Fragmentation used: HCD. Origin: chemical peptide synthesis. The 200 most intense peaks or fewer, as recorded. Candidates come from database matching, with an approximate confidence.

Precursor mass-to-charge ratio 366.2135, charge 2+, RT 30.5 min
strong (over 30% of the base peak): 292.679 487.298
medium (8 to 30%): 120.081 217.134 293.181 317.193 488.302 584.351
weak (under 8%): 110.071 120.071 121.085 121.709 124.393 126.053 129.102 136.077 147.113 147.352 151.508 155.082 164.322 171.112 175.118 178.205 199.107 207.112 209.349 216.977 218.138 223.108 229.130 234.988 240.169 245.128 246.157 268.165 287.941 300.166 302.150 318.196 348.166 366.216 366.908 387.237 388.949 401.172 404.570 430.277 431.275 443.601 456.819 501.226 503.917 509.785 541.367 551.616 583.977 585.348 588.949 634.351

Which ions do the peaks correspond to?
175.118 is y1 +R | 246.157 is y2 +A | 317.193 is y3 +A | 430.277 is y4 +I | 487.298 is y5 +G | 584.351 is y6 +P | 292.679 is y6++ | 245.128 is b2 +FP | 302.150 is b3 +G | 229.130 is y2-NH3 | 300.166 is y3-NH3 | 217.134 is a2 | 366.216 is precursor++ | 155.082 is int(PG) | 171.112 is int(GI) | 268.165 is int(PGI) | 120.081 is F immonium | 121.085 is F immonium isotope | 218.138 is a2 isotope | 293.181 is y6++ isotope | 318.196 is y3 isotope | 488.302 is y5 isotope

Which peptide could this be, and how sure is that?
FPGIAAR
Certainty: 99%